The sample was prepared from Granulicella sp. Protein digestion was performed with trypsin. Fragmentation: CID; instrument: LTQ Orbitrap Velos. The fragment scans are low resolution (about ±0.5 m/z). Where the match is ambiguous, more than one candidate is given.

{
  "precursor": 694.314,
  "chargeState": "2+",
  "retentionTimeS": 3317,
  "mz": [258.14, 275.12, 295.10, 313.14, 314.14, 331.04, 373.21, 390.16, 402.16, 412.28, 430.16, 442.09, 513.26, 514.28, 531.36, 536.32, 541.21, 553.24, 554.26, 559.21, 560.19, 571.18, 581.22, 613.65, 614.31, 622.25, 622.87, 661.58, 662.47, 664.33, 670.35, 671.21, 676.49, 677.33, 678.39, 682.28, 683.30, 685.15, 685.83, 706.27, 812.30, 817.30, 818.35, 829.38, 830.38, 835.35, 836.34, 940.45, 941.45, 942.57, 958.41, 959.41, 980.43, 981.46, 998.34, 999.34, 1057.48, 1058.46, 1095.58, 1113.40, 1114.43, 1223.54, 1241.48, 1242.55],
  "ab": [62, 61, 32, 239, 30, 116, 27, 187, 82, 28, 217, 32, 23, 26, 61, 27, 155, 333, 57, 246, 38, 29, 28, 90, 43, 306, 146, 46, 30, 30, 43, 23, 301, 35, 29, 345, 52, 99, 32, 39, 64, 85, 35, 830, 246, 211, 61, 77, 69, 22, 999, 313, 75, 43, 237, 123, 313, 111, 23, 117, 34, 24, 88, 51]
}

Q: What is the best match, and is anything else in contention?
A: GSWVEFEYDQK, 0.99

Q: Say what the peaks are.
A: 958.41 is y7 | 829.38 is y6 | 682.28 is y5 | 553.24 is y4 | 959.41 is y7 iso1 | 1057.48 is y8 | 622.25 is y9 2+ | 559.21 is b5 | 830.38 is y6 iso1 | 313.14 is b3-H2O | 998.34 is b8 | 430.16 is b4 | 835.35 is b7 | 390.16 is y3 | 541.21 is b5-H2O | 999.34 is b8 iso1 | 1113.40 is b9 | 331.04 is b3 | 1058.46 is y8 iso1 | 685.15 is prec-H2O 2+ | 1241.48 is b10 | 817.30 is b7-H2O | 402.16 is a4 | 940.45 is y7-H2O | 980.43 is b8-H2O | 812.30 is y6-NH3 | 258.14 is y2-NH3 | 275.12 is y2 | 836.34 is b7 iso1 | 554.26 is y4 iso1 | 683.30 is y5 iso1 | 1242.55 is b10 iso1 | 981.46 is b8-H2O iso1 | 706.27 is b6 | 560.19 is b5 iso1 | 818.35 is b7-H2O iso1 | 1114.43 is b9 iso1 | 664.33 is y5-H2O | 412.28 is b4-H2O | 373.21 is y3-NH3 | 1223.54 is b10-H2O

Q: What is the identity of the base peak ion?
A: m/z: 958.41 | Ion: y7 | Description: the last 7 residues (EFEYDQK), charge 1+

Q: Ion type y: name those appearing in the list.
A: y2, y3, y4, y5, y6, y7, y8 and y9.